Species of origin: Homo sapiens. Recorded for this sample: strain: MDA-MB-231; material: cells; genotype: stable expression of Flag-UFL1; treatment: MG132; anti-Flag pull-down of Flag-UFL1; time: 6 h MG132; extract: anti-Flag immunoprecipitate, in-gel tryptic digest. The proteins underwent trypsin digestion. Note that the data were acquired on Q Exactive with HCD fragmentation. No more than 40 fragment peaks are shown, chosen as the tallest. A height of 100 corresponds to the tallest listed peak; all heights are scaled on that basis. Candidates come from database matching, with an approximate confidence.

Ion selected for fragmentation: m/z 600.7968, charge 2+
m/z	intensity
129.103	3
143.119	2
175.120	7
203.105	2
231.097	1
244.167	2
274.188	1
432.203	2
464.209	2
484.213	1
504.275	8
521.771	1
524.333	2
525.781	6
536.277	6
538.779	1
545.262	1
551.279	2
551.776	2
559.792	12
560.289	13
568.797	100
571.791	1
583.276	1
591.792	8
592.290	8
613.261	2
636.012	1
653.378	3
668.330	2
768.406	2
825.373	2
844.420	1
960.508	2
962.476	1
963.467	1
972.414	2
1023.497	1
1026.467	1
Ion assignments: 175.120 = y1, 274.188 = y2, 524.333 = y4, 653.378 = y5, 768.406 = y6, 536.277 = y8^2, 464.209 = b7^2, 1026.467 = b8, 504.275 = y8-CH4SO^2, 613.261 = b5-CH4SO, 962.476 = b8-CH4SO, 568.797 = parent-CH4SO^2, 591.792 = parent-H2O^2, 592.290 = parent-NH3^2
Ranked matches:
1. EM[+15.9949]RDELHVR - 0.99
PTMs: oxidation on M2 | Precursor error: +6.1 ppm | Explained intensity: 70% | From protein: E3 UFM1-protein ligase 1 (UFL1, O94874) | Protein positions: 65-73 | Protein's organism: Homo sapiens | Neutral mass: 1199.579 Da | Order not fixed by the main ion series: M2-R3, L6-H7